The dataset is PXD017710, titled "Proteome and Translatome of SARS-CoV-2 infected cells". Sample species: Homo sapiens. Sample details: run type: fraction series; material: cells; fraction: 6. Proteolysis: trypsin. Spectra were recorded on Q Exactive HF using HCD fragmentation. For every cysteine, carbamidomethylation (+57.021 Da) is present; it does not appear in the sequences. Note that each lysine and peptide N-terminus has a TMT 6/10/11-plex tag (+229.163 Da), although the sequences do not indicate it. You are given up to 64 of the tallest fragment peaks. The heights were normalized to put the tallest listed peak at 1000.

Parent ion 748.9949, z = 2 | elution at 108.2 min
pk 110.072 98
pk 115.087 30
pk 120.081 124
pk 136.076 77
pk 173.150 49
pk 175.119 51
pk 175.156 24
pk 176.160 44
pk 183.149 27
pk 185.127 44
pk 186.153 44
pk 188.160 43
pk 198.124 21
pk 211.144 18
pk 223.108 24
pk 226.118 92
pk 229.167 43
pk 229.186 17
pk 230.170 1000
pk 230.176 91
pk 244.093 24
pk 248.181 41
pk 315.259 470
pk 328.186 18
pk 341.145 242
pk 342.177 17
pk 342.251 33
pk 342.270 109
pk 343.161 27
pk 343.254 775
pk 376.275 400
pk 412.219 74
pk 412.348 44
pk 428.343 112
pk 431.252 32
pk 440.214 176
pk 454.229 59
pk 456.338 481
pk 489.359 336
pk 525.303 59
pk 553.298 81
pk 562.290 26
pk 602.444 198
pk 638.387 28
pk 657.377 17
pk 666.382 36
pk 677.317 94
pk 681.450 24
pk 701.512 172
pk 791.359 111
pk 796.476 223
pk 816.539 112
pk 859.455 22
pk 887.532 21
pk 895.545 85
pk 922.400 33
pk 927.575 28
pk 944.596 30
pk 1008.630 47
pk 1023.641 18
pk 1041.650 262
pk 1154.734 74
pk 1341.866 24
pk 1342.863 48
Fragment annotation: 183.15 [int(LP-CO)], 198.12 [int(PQ-CO)], 211.14 [int(LP)], 226.12 [int(PQ)], 230.17 [cleaved tag], 244.09 [int(QD)], 315.26 [a1], 328.19 [int(DVI)], 341.15 [int(PQD)], 343.16 [int(QDV)], 343.25 [b1], 376.28 [y1], 428.34 [a2], 440.21 [int(PQDV)], 454.23 [int(LPQD)], 456.34 [b2], 489.36 [y2], 553.30 [int(PQDVI)], 602.44 [y3], 666.38 [int(PQDVIL)], 681.45 [b4], 701.51 [y4], 796.48 [b5], 816.54 [y5], 895.55 [b6], 927.58 [y6-NH3], 944.60 [y6], 1008.63 [b7], 1023.64 [y7-H2O], 1041.65 [y7], 1154.73 [y8]
Match: ILPQDVILK
Assignment confidence: confident
Explained intensity: 78%
Backbone bonds with an ion: 8 of 8
Source protein: Probable ATP-dependent RNA helicase DDX27 (DDX27, Q96GQ7)
Order not fixed by the main ion series: none